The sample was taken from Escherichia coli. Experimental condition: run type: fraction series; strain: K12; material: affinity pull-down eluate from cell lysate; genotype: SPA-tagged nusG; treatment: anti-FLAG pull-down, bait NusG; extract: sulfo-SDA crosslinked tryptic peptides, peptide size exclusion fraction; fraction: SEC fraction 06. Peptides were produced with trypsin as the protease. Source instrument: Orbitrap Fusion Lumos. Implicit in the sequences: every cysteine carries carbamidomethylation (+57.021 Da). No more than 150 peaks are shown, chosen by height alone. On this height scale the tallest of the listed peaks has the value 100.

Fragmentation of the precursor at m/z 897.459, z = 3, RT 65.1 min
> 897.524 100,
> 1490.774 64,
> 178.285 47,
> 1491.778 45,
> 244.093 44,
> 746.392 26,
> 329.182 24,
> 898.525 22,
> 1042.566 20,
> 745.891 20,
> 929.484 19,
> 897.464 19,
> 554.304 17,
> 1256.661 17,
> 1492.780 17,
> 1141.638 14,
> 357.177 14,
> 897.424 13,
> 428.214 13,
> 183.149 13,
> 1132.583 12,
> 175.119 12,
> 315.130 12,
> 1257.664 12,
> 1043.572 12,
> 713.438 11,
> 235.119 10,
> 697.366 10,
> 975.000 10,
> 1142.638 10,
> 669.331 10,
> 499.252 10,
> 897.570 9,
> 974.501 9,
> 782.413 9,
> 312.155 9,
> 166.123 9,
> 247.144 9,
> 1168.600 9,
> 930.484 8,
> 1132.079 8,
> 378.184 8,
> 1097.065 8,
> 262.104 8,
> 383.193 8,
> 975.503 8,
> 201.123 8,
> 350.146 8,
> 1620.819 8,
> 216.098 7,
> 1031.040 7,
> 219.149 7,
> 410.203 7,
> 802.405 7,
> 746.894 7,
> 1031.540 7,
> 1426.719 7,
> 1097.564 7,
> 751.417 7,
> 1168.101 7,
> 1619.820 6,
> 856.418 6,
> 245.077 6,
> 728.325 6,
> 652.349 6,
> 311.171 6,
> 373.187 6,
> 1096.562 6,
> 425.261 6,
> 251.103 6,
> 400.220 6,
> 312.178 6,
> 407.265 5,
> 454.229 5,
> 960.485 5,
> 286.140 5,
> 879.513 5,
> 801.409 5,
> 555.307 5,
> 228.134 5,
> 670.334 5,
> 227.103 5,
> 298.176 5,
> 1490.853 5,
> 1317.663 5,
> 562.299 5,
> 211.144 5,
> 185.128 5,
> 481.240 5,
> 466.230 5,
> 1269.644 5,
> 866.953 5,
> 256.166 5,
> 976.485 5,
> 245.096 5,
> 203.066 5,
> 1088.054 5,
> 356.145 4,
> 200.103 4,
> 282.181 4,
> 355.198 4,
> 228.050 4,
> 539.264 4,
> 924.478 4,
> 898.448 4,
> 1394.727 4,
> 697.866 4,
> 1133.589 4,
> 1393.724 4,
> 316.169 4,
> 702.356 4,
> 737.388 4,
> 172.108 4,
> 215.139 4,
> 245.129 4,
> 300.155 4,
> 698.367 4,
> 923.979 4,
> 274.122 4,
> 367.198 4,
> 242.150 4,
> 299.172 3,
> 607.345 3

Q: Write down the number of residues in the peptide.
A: 24 residues long.

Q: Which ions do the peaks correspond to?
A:
y1 +R 175.119
y3 +IH 425.261
y4 +E 554.304
y5 +D 669.331
y6 +I 782.413
y7 +F 929.484
y8 +L 1042.566
y9 +V 1141.638
y10 +D 1256.661
y11 +H 1393.724
y11^2 697.366
y12 +P 1490.774
y12^2 745.891
y13 +E 1619.820
y14^2 +L 866.953
y15^2 +N 923.979
y16^2 +T 974.501
y17^2 +L 1031.040
y18^2 +M 1096.562
y19^2 +A 1132.079
b3 +AGD 244.093
b4 +L 357.177
b5 +A 428.214
b6 +A 499.252
y13-H2O^2 801.409
y18-NH3^2 1088.054
b5-H2O 410.203
b6-H2O 481.240
a3 216.098
a4 329.182
a5 400.220
p^3 897.464
internal LA 185.128
internal LT 215.139
internal EP 227.103
internal NL 228.134
internal PH 235.119
internal DE 245.077
internal LAA 256.166
internal AAM 274.122
internal GDL 286.140
internal DLA 300.155
internal AML 316.169
internal PHD 350.146
internal NLEP 454.229
internal PHDVL 562.299
b3 M+1 245.096
y4 M+1 555.307
y5 M+1 670.334
y11^2 M+1 697.866
y11^2 M+2 698.367
y12^2 M+1 746.392
y12^2 M+2 746.894
y15^2 M+1 924.478
y7 M+1 930.484
y16^2 M+1 975.000
y16^2 M+2 975.503
y17^2 M+1 1031.540
y8 M+1 1043.572
y18^2 M+1 1097.065
y18^2 M+2 1097.564
y19^2 M+1 1132.583
y9 M+1 1142.638
y10 M+1 1257.664
y11 M+1 1394.727
y12 M+1 1491.778
y12 M+2 1492.780
y13 M+1 1620.819

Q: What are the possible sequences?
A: AGDLAAMLTNLEPHDVLFIDEIHR (prob. 0.99)

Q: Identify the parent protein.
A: Holliday junction branch migration complex subunit RuvB (ruvB, P0A813), residues 94 to 117.

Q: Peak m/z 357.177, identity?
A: The ion at m/z 357.177 is b4, corresponding to the first 4 residues (AGDL), charge 1+.